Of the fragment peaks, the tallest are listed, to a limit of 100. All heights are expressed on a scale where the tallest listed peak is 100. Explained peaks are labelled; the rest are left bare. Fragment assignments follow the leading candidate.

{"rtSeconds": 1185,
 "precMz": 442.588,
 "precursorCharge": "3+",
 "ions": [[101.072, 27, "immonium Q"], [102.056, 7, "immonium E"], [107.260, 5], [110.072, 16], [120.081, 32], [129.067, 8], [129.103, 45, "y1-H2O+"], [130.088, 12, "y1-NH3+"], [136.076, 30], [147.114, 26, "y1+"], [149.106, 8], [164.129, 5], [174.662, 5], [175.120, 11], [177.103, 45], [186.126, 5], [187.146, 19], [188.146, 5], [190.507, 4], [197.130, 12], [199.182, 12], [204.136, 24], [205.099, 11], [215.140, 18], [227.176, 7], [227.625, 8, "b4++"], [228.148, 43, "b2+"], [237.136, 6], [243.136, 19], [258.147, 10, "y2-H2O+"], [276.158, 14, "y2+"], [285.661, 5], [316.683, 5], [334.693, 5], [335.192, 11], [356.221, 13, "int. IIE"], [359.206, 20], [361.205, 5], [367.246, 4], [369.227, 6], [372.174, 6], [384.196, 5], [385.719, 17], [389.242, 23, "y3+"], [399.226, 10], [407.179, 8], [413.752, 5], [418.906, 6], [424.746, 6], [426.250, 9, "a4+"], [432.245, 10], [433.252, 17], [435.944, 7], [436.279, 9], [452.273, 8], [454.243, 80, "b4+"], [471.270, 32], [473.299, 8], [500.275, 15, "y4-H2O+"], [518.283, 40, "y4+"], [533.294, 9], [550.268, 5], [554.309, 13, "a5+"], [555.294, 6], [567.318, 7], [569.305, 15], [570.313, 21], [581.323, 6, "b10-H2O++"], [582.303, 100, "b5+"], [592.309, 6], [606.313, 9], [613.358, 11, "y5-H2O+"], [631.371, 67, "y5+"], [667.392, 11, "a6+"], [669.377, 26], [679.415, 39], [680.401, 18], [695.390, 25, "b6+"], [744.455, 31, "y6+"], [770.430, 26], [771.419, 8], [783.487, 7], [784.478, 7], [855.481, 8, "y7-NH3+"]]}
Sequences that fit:
- RAPEQIIELEK - confident
PTMs: none | Chemical formula: C58H100N16O19 | Matched intensity: 47% | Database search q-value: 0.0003

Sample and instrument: Conditions of this sample: material: cells; genotype: wild type; treatment: electron donor: ethanol; dose: 20 mM; medium: sulfate basal medium with cobalt and vitamin B12; time: mid-exponential phase. Digestion enzyme: trypsin. How were the spectra acquired? On Orbitrap Exploris 480, using HCD.